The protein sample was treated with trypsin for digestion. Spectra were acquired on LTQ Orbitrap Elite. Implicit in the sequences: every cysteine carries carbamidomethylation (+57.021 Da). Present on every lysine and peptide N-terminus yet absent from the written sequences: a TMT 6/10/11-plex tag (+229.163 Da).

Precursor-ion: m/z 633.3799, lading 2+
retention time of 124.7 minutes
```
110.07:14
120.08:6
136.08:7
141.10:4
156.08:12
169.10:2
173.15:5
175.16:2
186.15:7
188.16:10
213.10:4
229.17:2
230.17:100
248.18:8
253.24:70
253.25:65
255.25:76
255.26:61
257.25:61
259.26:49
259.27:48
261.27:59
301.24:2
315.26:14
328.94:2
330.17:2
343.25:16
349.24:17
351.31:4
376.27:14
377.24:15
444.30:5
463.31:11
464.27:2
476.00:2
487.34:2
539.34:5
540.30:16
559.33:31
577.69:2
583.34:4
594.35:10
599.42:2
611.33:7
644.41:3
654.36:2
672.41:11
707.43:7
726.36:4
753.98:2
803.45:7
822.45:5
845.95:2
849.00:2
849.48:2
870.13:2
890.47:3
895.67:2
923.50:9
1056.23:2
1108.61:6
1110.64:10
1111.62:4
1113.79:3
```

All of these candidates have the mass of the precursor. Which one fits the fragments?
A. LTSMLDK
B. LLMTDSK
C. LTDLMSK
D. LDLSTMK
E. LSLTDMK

Answer: C, LTDLMSK. b and y ions with a match: 6 for A, 6 for B, 12 for C, 4 for D and 5 for E.

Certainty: 99%
Labelled peaks: 376.27 y1, 463.31 y2, 594.35 y3, 707.43 y4, 822.45 y5, 923.50 y6, 343.25 b1, 444.30 b2, 559.33 b3, 672.41 b4, 803.45 b5, 890.47 b6, 315.26 a1, 230.17 whole tag